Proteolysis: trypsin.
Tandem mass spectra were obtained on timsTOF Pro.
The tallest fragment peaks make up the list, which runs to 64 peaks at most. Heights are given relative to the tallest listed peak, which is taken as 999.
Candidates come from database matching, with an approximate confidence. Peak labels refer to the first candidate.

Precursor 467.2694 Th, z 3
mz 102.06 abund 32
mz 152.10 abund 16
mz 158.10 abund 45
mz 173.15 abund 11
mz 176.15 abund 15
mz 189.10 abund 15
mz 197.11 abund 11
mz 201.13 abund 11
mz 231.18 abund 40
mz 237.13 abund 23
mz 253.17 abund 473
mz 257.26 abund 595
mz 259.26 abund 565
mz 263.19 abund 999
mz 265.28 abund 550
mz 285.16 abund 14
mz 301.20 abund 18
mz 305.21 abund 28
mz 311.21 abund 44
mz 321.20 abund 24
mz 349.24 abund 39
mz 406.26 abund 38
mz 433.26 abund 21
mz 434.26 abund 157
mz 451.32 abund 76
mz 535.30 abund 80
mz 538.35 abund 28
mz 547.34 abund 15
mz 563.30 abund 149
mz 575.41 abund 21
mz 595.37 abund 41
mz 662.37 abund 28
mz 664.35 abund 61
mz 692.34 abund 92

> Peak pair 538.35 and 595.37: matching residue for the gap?
The distance between the peaks is 57.02, which fits the residue mass of glycine (G), 57.02.

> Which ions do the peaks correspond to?
451.32 (y1 +K[+304.2071]), 538.35 (y2 +S), 595.37 (y3 +G), 434.26 (b1 +[+304.2071]-E), 563.30 (b2 +E), 692.34 (b3 +E), 406.26 (a1), 535.30 (a2), 664.35 (a3), 102.06 (imm(E)), 305.21 (intact tag)

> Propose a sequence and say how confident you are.
* [+304.2071]-EEELGSK[+304.2071]: 99%

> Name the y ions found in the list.
y1, y2 and y3.